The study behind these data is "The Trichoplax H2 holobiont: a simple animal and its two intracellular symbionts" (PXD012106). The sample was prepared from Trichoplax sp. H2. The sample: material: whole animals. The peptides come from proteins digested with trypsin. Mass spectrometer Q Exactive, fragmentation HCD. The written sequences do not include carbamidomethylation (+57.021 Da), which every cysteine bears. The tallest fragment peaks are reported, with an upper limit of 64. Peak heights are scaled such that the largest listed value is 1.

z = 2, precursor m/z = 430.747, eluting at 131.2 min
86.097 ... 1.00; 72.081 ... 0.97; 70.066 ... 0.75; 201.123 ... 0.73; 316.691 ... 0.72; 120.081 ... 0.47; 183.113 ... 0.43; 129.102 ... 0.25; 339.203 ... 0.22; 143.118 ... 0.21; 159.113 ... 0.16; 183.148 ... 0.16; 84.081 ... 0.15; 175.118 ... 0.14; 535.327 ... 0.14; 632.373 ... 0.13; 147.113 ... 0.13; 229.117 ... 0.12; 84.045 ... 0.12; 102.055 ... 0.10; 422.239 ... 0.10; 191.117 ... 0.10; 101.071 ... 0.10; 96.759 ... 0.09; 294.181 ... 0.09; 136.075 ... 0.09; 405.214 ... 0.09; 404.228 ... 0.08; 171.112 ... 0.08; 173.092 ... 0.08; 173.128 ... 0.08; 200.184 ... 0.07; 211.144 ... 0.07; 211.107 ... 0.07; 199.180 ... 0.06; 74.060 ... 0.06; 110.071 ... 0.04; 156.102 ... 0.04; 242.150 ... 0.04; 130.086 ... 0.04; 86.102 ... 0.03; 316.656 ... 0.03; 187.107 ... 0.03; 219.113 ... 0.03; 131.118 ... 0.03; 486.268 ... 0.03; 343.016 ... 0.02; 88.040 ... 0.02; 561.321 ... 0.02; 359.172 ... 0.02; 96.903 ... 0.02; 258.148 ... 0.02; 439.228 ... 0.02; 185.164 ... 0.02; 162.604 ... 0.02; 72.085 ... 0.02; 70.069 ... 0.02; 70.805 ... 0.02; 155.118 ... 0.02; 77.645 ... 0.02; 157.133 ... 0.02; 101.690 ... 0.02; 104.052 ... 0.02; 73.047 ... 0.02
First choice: EVPLQFK
Reliability: probable, 95%
PTMs: none
Molecular formula: C41H65N9O11
Calculated mass: 859.4804 Da
Share of listed intensity explained: 75%
Backbone bonds with an ion: 5 of 6
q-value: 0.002
Source protein: FERM domain-containing protein (TRIADDRAFT_25177, B3RY21)
Measured neutral mass: 859.479 Da
Order taken from the database: E1-V2
Identified fragments: imm. L/I (86.097); imm. V (72.081); imm. P (70.066); a2 (201.123); y5 2+ (316.691); imm. F (120.081); y1-H2O (129.102); int. PLQ (339.203); int. PL-CO (183.148); imm. K-NH3 (84.081); y4 (535.327); y5 (632.373); y1 (147.113); b2 (229.117); imm. E-H2O (84.045); a1 (102.055); y3 (422.239); imm. Q (101.071); y2 (294.181); y3-NH3 (405.214); y3-H2O (404.228); int. PL (211.144); b2-H2O (211.107); int. LQ (242.150); y1-NH3 (130.086); int. PLQF (486.268)